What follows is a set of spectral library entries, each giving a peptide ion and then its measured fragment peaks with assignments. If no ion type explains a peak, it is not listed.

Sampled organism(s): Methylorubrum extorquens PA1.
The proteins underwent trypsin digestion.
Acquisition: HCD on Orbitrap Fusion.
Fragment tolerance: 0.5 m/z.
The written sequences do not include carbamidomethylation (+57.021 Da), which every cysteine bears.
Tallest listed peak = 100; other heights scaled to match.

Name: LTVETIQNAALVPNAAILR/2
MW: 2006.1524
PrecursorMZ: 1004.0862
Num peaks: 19
288.3 10 y2
296.3 8 b3-H2O
401.3 6 y3
443.4 6 b4
526.6 16 b5-H2O or y5-NH3
639.5 15 b6-H2O or y6-H2O
657.6 10 y6 or b6
754.6 100 y7
755.6 49 y7 13C
853.7 23 y8
854.6 9 y8 13C
942.7 6 a9
966.8 17 y9
967.9 7 y9 13C
970.5 7 b9
1037.9 9 y10
1038.9 4 y10 13C
1108.9 9 y11
1109.8 5 y11 13C
Assignment confidence: high

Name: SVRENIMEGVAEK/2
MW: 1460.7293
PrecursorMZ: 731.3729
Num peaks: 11
147.2 58 y1
343.2 39 b3
347.3 100 y3
472.5 28 b4
486.4 29 y5-NH3
503.4 43 y5
722.5 99 precursor-H2O^2
1087.6 27 a10
1115.7 83 b10
1186.7 63 b11
1315.9 46 b12
Assignment confidence: high